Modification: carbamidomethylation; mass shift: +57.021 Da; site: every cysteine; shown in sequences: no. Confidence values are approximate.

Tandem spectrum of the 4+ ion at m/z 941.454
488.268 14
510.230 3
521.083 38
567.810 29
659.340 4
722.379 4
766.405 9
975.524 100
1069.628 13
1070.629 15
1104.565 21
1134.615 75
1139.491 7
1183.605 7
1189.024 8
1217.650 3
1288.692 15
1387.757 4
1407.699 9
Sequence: VVETGGNSFAAEREQWDDGNNVVAIEPGVVIGYDR
Probability: 30%
Other candidates: VVETGGNSFAAEREQWDDGNNVVALEPGVVIGYDR (30%)
The I/L forms fit the peaks equally well.
Precursor neutral mass: 3761.787 Da
Peak assignments (first sequence):
510.230,y4
722.379,y6 +VI
975.524,y9 +PGV
488.268,y9^2+
1104.565,y10 +E
1217.650,y11 +I
1288.692,y12 +A
1387.757,y13 +V

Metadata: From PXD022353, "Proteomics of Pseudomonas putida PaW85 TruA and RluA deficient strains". This sample is of Pseudomonas putida KT2440 origin. The proteins had been digested by trypsin. Mass spectrometer used: LTQ Orbitrap XL.